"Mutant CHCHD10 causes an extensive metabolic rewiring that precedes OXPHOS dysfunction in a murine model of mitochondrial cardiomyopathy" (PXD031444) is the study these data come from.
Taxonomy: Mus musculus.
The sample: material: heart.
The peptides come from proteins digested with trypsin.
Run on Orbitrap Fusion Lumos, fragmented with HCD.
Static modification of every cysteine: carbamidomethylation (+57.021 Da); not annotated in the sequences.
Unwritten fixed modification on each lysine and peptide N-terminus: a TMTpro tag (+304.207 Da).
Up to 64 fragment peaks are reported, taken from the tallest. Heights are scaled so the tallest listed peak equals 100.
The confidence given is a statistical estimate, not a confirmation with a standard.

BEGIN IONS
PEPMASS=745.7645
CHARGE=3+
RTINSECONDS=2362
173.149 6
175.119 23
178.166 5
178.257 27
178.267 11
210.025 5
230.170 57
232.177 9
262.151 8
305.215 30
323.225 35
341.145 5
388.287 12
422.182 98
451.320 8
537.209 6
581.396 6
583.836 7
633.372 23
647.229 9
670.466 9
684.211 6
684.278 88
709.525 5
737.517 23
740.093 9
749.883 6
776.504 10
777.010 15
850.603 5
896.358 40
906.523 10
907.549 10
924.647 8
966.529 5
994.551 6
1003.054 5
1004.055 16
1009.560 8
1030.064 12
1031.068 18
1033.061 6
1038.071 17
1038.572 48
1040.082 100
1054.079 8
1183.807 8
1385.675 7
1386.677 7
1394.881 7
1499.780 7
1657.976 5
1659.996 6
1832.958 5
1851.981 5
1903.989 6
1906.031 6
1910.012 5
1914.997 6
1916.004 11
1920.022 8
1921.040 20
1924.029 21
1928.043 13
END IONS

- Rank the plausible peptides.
  #1 KLGKPDFDCSR (very strong, 99%)

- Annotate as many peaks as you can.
  175.119  y1 +R
262.151  y2 +S
422.182  y3 +C
537.209  y4 +D
684.278  y5 +F
896.358  y7 +PD
1385.675  y9 +GK
749.883  y10^2 +L
737.517  b1 +K
850.603  b2 +L
670.466  b4^2 +GK
776.504  b6^2 +PD
907.549  b8^2 +FD
709.525  a1
740.093  prec-NH3^3
305.215  intact tag
777.010  b6^2+i
1386.677  y9+i

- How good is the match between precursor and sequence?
  The error is +2.4 ppm, given a calculated m/z of 745.7627.

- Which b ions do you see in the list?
  b1, b2, b4, b6 and b8.

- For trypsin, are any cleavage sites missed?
  Yes; the enzyme missed 1, after K1.

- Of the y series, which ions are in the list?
  y1, y2, y3, y4, y5, y7, y9 and y10.